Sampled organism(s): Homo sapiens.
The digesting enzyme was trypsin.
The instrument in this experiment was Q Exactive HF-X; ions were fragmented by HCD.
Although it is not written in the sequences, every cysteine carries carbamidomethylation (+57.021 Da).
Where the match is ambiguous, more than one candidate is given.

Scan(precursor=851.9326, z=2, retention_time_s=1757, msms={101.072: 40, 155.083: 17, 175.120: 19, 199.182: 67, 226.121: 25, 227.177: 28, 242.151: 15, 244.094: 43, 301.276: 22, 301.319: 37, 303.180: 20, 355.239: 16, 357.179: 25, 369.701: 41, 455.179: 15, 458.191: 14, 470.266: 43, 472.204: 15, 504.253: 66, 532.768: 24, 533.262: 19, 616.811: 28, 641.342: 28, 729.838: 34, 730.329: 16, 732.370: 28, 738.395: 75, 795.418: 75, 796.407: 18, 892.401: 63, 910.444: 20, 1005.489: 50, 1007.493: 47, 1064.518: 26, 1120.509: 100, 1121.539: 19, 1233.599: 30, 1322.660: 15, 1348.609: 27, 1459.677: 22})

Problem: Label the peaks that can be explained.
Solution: y1 +R (175.120) | y2 +Q (303.180) | y6 (732.370) | y7 +C (892.401) | y8 +L (1005.489) | y9 +D (1120.509) | y10 +I (1233.599) | b2 +II (227.177) | b3 +Q (355.239) | b4 +D (470.266) | y12-H2O 2+ (729.838) | y12-NH3 2+ (730.329) | a2 (199.182) | internal-IQ (242.151) | internal-QD (244.094) | internal-IQD (357.179) | internal-QDID (472.204) | immonium Q (101.072)

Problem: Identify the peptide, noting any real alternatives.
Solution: IIQDIDLCENSVQR
Conf.: 0.99

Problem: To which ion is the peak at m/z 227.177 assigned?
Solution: Identity of m/z 227.177: b2 - the first 2 residues (II), charge 1+.

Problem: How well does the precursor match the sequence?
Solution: That is an error of +8.8 ppm, since the calculated m/z is 851.9251.

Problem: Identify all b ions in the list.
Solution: b2, b3 and b4.